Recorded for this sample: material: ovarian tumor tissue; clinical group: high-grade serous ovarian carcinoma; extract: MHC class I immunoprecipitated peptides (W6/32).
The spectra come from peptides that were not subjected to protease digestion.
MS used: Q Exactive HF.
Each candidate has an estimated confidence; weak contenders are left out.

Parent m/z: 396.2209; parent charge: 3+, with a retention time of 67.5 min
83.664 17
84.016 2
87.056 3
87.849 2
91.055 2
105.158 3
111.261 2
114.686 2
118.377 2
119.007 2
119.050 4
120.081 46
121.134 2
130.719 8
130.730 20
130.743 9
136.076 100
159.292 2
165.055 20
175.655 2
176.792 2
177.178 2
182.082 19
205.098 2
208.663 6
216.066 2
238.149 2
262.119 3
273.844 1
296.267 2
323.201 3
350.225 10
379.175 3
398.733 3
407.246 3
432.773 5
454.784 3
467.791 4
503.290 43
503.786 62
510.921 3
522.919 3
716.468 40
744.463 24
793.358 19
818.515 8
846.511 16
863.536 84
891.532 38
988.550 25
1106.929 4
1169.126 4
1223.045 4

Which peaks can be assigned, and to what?
182.082 [y1+ +Y]; 323.201 [b5++]; 744.463 [b6+ +V]; 891.532 [b7+ +F]; 503.290 [b8++ +N]; 988.550 [b8-NH3+]; 716.468 [a6+]; 863.536 [a7+]; 205.098 [int(FG)]; 262.119 [int(FN)]; 87.056 [immonium N]; 120.081 [immonium F]; 136.076 [immonium Y]

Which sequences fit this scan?
RRKFGVFNY
Estimated confidence: secure, 99%
Also possible: nothing close

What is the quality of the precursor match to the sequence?
The calculated m/z equals 396.2208; accordingly, the error equals +0.1 ppm.